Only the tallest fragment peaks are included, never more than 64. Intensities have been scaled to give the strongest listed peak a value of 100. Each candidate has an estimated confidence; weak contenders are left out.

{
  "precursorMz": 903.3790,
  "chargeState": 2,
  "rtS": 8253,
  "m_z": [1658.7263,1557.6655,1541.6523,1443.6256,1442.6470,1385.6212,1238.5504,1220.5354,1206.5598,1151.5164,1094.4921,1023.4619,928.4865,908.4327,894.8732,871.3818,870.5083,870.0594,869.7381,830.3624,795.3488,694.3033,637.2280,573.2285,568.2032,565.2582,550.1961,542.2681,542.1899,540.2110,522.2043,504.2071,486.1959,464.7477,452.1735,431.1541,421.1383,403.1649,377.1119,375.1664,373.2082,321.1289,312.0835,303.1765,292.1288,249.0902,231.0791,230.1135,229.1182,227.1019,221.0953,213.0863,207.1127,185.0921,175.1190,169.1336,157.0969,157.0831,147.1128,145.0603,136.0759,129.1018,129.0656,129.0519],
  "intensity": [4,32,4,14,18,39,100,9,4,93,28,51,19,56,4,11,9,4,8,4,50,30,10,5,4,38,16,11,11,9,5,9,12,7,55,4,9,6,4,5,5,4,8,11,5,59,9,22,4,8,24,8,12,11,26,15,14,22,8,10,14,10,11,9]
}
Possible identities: {"M[+15.9949]TN[+0.9840]GFSGADLTEIC[+45.9877]QR": 0.90}
Theoretical neutral mass: 1804.7430 Da; Explained intensity: 74%; Bonds covered: 15 of 15; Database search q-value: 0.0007; Measured neutral mass: 1804.743 Da
Identified fragments:
129.0656,int. GA
145.0603,int. SG
175.1190,y1
185.0921,b2-64
221.0953,a2
229.1182,int. DL
231.0791,b2-18
249.0902,b2
292.1288,int. GFS
303.1765,y2
421.1383,b4
452.1735,y3
504.2071,b5-64
540.2110,a5
550.1961,b5-18
565.2582,y4
568.2032,b5
637.2280,b6-18
694.3033,y5
795.3488,y6
871.3818,prec-64^2
894.8732,prec-17^2
908.4327,y7
1023.4619,y8
1094.4921,y9
1151.5164,y10
1220.5354,y11-18
1238.5504,y11
1385.6212,y12
1442.6470,y13
1557.6655,y14
1658.7263,y15

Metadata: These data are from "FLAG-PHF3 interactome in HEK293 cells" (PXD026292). organism=Homo sapiens. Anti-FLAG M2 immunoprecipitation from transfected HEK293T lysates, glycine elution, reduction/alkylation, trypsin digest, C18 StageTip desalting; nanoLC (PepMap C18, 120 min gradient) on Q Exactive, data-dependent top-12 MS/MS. Experimental condition: strain: HEK293T; material: cells (anti-FLAG immunoprecipitate); time: 48 h after transfection. Protease for the digest: trypsin. Instrument: Q Exactive (fragmentation by HCD).